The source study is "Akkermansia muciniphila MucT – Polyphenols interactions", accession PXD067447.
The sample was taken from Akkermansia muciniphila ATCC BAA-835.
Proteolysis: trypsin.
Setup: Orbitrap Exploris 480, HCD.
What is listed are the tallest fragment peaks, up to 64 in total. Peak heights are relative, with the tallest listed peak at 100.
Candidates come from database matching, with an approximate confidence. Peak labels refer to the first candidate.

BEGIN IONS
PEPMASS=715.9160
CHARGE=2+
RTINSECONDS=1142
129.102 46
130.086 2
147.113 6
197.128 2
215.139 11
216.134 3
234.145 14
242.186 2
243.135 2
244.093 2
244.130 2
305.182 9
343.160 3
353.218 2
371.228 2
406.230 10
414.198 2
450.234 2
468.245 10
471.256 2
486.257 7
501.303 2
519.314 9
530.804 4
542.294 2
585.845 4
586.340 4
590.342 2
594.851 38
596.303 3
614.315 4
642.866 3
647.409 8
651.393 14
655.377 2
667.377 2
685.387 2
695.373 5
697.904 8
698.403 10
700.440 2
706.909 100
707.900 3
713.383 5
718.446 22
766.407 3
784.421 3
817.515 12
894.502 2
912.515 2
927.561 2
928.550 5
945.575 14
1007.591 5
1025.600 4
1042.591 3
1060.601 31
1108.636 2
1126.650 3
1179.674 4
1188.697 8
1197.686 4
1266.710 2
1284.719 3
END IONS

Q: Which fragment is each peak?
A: 147.113 -> y1 +K; 234.145 -> y2 +S; 305.182 -> y3 +A; 406.230 -> y4 +T; 519.314 -> y5 +L; 647.409 -> y6 +K; 718.446 -> y7 +A; 817.515 -> y8 +V; 945.575 -> y9 +Q; 1060.601 -> y10 +D; 530.804 -> y10++; 1188.697 -> y11 +K; 594.851 -> y11++; 651.393 -> y12++ +L; 243.135 -> b2 +EL; 371.228 -> b3 +K; 486.257 -> b4 +D; 614.315 -> b5 +Q; 713.383 -> b6 +V; 784.421 -> b7 +A; 912.515 -> b8 +K; 1025.600 -> b9 +L; 1126.650 -> b10 +T; 1197.686 -> b11 +A; 1284.719 -> b12 +S; 642.866 -> b12++; 129.102 -> y1-H2O; 130.086 -> y1-NH3; 216.134 -> y2-H2O; 501.303 -> y5-H2O; 700.440 -> y7-H2O; 927.561 -> y9-H2O; 928.550 -> y9-NH3; 1042.591 -> y10-H2O; 585.845 -> y11-H2O++; 586.340 -> y11-NH3++; 353.218 -> b3-H2O; 468.245 -> b4-H2O; 596.303 -> b5-H2O; 695.373 -> b6-H2O; 766.407 -> b7-H2O; 894.502 -> b8-H2O; 1007.591 -> b9-H2O; 1108.636 -> b10-H2O; 1179.674 -> b11-H2O; 590.342 -> b11-H2O++; 1266.710 -> b12-H2O; 215.139 -> a2; 685.387 -> a6; 706.909 -> precursor-H2O++; 242.186 -> int(LK); 244.093 -> int(DQ); 244.130 -> int(KD); 343.160 -> int(DQV); 414.198 -> int(DQVA); 471.256 -> int(KDQV)

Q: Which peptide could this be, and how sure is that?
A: ELKDQVAKLTASK
Confidence: near certain, 99%
Alternatives: none close

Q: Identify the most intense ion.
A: Identity of m/z 706.909: precursor-H2O++ - the whole peptide after loss of water.

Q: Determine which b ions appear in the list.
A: b2, b3, b4, b5, b6, b7, b8, b9, b10, b11 and b12.